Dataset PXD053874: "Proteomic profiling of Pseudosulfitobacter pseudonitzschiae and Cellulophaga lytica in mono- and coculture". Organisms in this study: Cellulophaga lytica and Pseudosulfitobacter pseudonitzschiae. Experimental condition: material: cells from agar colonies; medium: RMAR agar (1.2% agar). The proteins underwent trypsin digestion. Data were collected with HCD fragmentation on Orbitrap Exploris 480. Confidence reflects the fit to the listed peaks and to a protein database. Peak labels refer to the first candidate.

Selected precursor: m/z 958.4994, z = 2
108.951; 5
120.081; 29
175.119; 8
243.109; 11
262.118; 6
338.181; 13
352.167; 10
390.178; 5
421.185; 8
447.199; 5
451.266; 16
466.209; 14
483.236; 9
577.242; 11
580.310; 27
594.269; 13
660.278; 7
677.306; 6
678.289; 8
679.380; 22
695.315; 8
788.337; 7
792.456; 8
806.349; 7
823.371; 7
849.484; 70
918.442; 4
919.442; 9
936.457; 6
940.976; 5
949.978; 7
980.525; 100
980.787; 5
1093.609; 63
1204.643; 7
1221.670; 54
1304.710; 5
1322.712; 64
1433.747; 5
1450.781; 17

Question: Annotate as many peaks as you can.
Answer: 175.119 = y1; 338.181 = y2; 451.266 = y3; 580.310 = y4; 679.380 = y5; 792.456 = y6; 849.484 = y7; 980.525 = y8; 1093.609 = y9; 1221.670 = y10; 1322.712 = y11; 1450.781 = y12; 352.167 = b3; 466.209 = b4; 594.269 = b5; 695.315 = b6; 823.371 = b7; 936.457 = b8; 1204.643 = y10-NH3; 1304.710 = y11-H2O; 1433.747 = y12-NH3; 577.242 = b5-NH3; 677.306 = b6-H2O; 678.289 = b6-NH3; 806.349 = b7-NH3; 918.442 = b8-H2O; 919.442 = b8-NH3; 949.978 = precursor-NH3++; 243.109 = internal NQ; 262.118 = internal FN; 390.178 = internal FNQ; 447.199 = internal GFNQ; 120.081 = immonium F

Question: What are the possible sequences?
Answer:
#1 FGFNQTQIMGLVELYR [fairly confident]

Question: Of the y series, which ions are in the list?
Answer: y1, y2, y3, y4, y5, y6, y7, y8, y9, y10, y11 and y12.

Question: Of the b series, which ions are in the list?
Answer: b3, b4, b5, b6, b7 and b8.